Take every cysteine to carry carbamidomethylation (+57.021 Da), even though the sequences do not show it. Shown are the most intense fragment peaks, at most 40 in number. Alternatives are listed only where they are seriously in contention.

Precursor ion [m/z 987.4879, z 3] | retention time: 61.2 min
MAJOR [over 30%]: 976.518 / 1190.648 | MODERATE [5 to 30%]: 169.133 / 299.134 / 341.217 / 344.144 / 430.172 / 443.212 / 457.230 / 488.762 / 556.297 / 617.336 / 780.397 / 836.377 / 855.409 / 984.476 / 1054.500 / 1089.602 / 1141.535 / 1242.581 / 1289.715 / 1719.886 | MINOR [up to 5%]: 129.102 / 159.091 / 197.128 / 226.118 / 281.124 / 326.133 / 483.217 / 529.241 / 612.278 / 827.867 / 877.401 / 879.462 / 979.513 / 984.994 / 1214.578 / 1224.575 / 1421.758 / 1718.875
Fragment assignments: 976.518: y8; 1190.648: y10; 1242.581: b11; 1289.715: y11; 1089.602: y9; 780.397: y6; 556.297: b4; 488.762: y8++; 430.172: int. PSNM; 299.134: int. PSN; 836.377: b15++; 1719.886: y15 isotope; 1054.500: b9; 855.409: b7; 457.230: b3; 617.336: y5; 169.133: int. VP-CO; 1141.535: b10; 1224.575: b11-H2O; 197.128: int. VP; 879.462: y7; 1718.875: y15; 159.091: imm W; 529.241: int. PSNMV; 877.401: b16-NH3++; 827.867: b15-NH3++; 281.124: int. PSN-H2O
Peptide candidates:
* WNRVPSDQASTPSNMVTLPVYLNQSR (90%)
Mods: none; Stretches of unproven order: W1-R3, P5-D7, Q8-A9, P12-M15, L22-R26

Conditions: Derived from Actinia fragacea. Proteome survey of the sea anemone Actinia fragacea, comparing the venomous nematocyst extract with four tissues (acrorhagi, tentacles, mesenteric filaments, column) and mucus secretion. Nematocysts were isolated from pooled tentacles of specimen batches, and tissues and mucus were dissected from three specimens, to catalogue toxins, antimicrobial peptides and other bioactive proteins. Experimental condition: material: nematocysts; extract: SDT buffer protein extract, trypsin digest. Digestion: trypsin. MS instrument: Q Exactive HF.